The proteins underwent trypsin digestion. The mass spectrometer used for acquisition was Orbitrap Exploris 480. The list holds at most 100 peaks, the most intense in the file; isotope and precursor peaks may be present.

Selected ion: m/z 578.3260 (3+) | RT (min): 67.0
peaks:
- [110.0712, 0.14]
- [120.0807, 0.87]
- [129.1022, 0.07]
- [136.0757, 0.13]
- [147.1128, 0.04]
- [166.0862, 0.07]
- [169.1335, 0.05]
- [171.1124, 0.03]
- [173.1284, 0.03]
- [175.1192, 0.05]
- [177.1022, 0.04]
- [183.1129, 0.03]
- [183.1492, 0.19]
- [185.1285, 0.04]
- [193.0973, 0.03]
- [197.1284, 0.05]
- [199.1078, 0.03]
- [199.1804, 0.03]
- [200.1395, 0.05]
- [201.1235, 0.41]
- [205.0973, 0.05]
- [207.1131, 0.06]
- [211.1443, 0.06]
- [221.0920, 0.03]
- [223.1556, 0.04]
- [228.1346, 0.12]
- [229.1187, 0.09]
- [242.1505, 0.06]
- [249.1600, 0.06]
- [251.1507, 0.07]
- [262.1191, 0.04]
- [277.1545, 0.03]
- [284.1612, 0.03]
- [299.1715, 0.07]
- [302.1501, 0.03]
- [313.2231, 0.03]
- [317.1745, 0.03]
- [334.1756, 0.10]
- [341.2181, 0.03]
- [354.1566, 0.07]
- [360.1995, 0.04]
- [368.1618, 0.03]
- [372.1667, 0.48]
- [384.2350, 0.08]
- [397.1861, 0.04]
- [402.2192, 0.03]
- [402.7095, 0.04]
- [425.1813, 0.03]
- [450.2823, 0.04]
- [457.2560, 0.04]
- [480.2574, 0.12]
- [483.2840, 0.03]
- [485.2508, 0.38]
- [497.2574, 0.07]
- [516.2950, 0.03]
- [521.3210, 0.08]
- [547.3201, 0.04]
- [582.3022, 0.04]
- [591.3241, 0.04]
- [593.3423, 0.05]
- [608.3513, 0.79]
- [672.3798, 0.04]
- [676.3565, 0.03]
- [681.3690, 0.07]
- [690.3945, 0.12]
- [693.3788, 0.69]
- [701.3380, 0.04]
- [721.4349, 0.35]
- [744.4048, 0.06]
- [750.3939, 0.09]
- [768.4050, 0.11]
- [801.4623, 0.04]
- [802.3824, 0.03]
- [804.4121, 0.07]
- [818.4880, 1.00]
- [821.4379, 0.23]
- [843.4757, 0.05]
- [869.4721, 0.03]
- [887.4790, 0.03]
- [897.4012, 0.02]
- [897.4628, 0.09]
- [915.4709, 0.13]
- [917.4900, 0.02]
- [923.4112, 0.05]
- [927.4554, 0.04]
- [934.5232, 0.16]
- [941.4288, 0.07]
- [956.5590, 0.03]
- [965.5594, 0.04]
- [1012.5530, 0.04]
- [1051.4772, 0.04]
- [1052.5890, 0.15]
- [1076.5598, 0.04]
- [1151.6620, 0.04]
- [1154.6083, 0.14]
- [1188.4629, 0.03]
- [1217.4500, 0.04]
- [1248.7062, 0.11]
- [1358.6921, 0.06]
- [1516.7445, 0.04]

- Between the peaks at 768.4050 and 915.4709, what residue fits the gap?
  gap=147.0659; residue=phenylalanine (F); residue mass=147.0684

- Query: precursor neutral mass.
  1731.956 Da, calculated as (m/z − 1.00728) × 3.

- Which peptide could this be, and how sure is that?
    SFHIPVSFPISAFRK | highly likely

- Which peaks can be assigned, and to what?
  110.07 immonium H | 120.08 immonium F | 129.10 y1-18 | 147.11 y1 | 169.13 internal PV-28 | 173.13 internal IS-28 | 183.11 internal IS-18 | 183.15 internal IP-28 | 197.13 internal PV | 201.12 internal IS | 207.11 a2 | 211.14 internal IP | 223.16 internal HI-28 | 251.15 internal HI | 284.16 internal PVS | 334.18 internal VSF | 354.16 b3-18 | 372.17 b3 | 450.28 y3 | 457.26 a4 | 483.28 y8^2 | 485.25 b4 | 521.32 y4 | 582.30 b5 | 591.32 y5-17 | 608.35 y5 | 672.38 internal PISAFR | 681.37 b6 | 721.43 y6 | 750.39 b7-18 | 768.41 b7 | 801.46 y7-17 | 818.49 y7 | 887.48 a8 | 897.46 b8-18 | 915.47 b8 | 965.56 y8 | 1052.59 y9 | 1151.66 y10 | 1248.71 y11

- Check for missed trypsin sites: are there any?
  The sequence shows 1: after R14.

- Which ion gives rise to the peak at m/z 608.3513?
  Peak m/z 608.3513 -> y5: the last 5 residues (SAFRK), charge 1+.

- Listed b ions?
  b3, b4, b5, b6, b7 and b8.

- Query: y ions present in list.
  y1, y3, y4, y5, y6, y7, y8, y9, y10 and y11.